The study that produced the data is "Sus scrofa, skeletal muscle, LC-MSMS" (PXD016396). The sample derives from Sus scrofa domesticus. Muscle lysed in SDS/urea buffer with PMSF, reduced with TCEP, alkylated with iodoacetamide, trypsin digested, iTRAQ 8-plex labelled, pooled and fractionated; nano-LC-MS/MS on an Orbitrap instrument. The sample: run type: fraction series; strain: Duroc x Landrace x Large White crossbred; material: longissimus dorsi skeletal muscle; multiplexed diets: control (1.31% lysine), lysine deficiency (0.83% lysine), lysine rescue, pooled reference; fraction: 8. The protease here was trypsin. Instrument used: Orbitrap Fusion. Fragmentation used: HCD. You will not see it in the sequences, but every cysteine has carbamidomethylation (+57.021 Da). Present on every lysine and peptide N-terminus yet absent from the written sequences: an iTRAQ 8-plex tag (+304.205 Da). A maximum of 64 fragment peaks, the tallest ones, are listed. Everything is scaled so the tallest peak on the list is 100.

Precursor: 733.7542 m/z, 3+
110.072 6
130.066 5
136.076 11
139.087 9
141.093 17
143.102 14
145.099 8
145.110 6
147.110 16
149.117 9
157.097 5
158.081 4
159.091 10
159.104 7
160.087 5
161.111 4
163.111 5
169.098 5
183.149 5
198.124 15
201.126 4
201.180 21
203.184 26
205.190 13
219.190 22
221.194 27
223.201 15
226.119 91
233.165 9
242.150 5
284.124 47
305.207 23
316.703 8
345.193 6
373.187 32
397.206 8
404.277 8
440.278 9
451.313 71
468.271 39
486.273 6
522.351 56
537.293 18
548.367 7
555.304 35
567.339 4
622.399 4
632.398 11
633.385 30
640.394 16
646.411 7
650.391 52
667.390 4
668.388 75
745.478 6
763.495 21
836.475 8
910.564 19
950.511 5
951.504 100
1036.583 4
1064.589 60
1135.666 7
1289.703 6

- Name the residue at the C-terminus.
  Residue: lysine (K).

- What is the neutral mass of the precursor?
  2198.241 Da, the result of (m/z minus 1.00728) times 3.

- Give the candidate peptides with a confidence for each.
  1. YSLPADLPQFIQAK 0.99

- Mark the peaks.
  136.076 -> immonium Y, 169.098 -> int PA, 198.124 -> int PQ-CO, 226.119 -> int PQ, 242.150 -> int IQ, 284.124 -> int PAD, 373.187 -> int PQF, 397.206 -> int LPAD, 440.278 -> a1, 451.313 -> y1, 468.271 -> b1, 522.351 -> y2, 537.293 -> b2-H2O, 555.304 -> b2, 632.398 -> y3-H2O, 633.385 -> y3-NH3, 640.394 -> a3, 668.388 -> b3, 745.478 -> y4-H2O, 763.495 -> y4, 836.475 -> b5, 910.564 -> y5, 951.504 -> b6, 1064.589 -> b7, 1135.666 -> y7, 1289.703 -> b9

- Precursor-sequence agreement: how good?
  From the calculated m/z, 733.7593, an error of -6.9 ppm follows.

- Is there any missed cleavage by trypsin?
  None.

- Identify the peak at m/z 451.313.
  m/z 451.313 corresponds to y1, i.e. the last residue (K), charge 1+.